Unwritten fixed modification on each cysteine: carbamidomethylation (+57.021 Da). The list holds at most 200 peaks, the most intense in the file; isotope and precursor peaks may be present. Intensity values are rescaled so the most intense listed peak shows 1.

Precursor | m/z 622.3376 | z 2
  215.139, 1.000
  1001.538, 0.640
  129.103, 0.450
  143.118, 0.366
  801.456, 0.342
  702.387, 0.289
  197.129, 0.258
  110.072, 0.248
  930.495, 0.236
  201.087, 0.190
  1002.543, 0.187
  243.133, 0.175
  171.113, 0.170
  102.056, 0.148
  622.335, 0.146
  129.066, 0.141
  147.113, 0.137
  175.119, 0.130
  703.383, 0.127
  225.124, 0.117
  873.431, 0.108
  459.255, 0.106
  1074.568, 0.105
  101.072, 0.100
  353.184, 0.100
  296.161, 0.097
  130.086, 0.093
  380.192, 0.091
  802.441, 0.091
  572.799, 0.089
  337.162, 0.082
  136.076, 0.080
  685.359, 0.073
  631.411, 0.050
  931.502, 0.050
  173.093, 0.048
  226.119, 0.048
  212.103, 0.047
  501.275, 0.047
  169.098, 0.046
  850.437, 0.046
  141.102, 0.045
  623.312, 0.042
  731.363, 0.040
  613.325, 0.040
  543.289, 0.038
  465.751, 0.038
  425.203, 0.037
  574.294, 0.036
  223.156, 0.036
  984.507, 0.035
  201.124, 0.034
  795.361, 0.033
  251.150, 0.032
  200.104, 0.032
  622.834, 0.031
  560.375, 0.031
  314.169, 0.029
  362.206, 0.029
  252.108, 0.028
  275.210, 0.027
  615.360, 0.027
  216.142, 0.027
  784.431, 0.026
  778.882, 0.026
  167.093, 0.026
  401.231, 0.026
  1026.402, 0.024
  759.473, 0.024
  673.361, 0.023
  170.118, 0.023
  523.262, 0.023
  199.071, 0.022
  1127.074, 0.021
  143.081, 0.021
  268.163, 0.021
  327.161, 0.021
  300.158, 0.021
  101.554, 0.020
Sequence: EIAEVSRPNTK (prob. 99%)
Monoisotopic mass: 1242.6568 Da | Backbone bonds with an ion: 8 of 10 | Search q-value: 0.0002 | Precursor neutral mass: 1242.661 Da | Order taken from the database: E1-I2, N9-T10
Peak labels:
102.056 a(1)
129.103 y(1)-H2O
130.086 y(1)-NH3
147.113 y(1)
173.093 internal AE-CO
201.087 internal AE
212.103 internal PN
215.139 a(2)
216.142 a(2) 13C
225.124 b(2)-H2O
243.133 b(2)
296.161 b(3)-H2O
314.169 b(3)
362.206 y(3)
401.231 y(7)^2
425.203 b(4)-H2O
459.255 y(4)
465.751 y(8)^2
501.275 y(9)^2
613.325 precursor-H2O^2
615.360 y(5)
622.335 precursor^2
622.834 precursor^2 13C
685.359 y(6)-NH3
702.387 y(6)
784.431 y(7)-NH3
801.456 y(7)
930.495 y(8)
931.502 y(8) 13C
984.507 y(9)-NH3
1001.538 y(9)
1002.543 y(9) 13C

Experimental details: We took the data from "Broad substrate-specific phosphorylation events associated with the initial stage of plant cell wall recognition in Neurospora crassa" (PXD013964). Organism(s): Neurospora crassa. Sample details: strain: FGSC 2489; genotype: wild type; medium: Vogel's salts, pre-grown on 2% sucrose; treatment: D-galacturonic acid + L-rhamnose; dose: 1 mM each; time: 2 minute. Protease: trypsin. Note that the instrument was Q Exactive.